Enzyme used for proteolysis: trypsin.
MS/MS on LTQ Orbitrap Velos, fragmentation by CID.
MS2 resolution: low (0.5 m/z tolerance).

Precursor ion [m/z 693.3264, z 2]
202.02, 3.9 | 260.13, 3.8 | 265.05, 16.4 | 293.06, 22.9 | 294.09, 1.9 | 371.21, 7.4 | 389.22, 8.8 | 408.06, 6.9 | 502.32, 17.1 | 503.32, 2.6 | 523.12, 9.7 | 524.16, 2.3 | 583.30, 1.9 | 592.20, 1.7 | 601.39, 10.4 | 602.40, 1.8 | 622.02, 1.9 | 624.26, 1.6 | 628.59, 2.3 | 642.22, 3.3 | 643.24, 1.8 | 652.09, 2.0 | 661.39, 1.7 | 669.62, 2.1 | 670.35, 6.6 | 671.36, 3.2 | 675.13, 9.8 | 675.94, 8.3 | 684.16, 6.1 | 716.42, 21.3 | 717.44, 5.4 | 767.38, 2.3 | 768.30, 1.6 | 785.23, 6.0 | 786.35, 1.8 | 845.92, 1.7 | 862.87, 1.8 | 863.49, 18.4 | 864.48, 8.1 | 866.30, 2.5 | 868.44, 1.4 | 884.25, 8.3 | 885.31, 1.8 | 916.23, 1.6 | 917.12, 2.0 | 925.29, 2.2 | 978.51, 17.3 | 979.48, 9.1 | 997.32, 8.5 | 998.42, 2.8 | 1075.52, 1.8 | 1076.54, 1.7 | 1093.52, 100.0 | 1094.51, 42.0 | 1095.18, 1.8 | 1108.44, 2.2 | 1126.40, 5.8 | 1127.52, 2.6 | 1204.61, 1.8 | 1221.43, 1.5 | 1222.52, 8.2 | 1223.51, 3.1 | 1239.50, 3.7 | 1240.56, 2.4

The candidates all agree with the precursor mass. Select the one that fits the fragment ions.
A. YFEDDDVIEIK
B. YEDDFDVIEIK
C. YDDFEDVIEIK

YEDDFDVIEIK, choice B. How many b and y ions match? 13 for A, 18 for B and 13 for C.

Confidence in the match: very strong
Peak annotations: 260.13 is y2; 265.05 is a2; 293.06 is b2; 371.21 is y3-H2O; 389.22 is y3; 408.06 is b3; 502.32 is y4; 503.32 is y4 isotope; 523.12 is b4; 524.16 is b4 isotope; 601.39 is y5; 602.40 is y5 isotope; 642.22 is a5; 652.09 is b5-H2O; 670.35 is b5; 671.36 is b5 isotope; 716.42 is y6; 717.44 is y6 isotope; 785.23 is b6; 786.35 is b6 isotope; 863.49 is y7; 864.48 is y7 isotope; 866.30 is b7-H2O; 884.25 is b7; 885.31 is b7 isotope; 978.51 is y8; 979.48 is y8 isotope; 997.32 is b8; 998.42 is b8 isotope; 1075.52 is y9-H2O; 1093.52 is y9; 1094.51 is y9 isotope; 1108.44 is b9-H2O; 1126.40 is b9; 1127.52 is b9 isotope; 1222.52 is y10; 1223.51 is y10 isotope; 1239.50 is b10; 1240.56 is b10 isotope